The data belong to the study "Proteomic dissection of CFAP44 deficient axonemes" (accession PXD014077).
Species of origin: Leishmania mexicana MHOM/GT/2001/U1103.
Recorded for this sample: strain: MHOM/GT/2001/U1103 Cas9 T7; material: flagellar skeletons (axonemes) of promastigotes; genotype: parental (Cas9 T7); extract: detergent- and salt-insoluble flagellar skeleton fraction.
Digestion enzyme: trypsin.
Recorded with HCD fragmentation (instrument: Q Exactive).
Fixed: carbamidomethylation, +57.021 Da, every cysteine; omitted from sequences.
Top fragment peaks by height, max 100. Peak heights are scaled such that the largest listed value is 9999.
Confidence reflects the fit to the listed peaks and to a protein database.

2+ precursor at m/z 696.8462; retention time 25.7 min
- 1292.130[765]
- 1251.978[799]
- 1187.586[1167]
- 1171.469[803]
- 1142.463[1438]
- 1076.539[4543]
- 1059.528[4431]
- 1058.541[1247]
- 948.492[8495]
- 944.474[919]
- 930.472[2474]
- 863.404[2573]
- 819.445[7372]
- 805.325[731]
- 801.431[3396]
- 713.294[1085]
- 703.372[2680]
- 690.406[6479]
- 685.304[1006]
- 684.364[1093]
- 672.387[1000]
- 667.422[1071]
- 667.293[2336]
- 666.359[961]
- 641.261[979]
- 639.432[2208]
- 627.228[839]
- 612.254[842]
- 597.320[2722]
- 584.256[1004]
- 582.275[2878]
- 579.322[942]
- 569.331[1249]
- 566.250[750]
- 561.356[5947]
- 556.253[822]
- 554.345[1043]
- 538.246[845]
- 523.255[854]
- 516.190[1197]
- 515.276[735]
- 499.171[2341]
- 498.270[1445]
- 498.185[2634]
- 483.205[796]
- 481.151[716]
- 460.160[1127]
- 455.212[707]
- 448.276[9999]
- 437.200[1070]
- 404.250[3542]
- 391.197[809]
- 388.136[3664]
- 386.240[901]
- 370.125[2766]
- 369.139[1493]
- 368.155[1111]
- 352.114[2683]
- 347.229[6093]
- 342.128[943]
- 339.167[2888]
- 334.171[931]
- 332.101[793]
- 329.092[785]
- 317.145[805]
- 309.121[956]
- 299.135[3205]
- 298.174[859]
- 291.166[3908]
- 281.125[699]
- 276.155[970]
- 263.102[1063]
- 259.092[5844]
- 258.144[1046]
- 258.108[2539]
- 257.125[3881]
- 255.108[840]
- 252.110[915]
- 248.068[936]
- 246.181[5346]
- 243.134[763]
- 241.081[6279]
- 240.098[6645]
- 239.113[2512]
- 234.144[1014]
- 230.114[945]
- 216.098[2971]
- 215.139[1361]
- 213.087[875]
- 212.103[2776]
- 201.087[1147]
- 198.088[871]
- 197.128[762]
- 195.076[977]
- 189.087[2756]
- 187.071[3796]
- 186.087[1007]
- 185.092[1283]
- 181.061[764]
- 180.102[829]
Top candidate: TSQQEEELTTVK
Posterior probability: 0.99
Calculated mass: 1391.6780 Da | Error: -0.1 ppm | Protein: Plectin (LMXM_21_0825, E9AV52) | Organism: Leishmania mexicana | Order not fixed by the main ion series: T1-S2, V11-K12
Annotated peaks:
246.18 y2
347.23 y3
448.28 y4
561.36 y5
690.41 y6
819.45 y7
948.49 y8
1076.54 y9
189.09 b2
317.15 b3
672.39 y6-H2O
801.43 y7-H2O
930.47 y8-H2O
1058.54 y9-H2O
1059.53 y9-NH3
1187.59 y10-NH3
299.14 b3-H2O
370.13 internal EEE-H2O
388.14 internal EEE
516.19 internal QEEE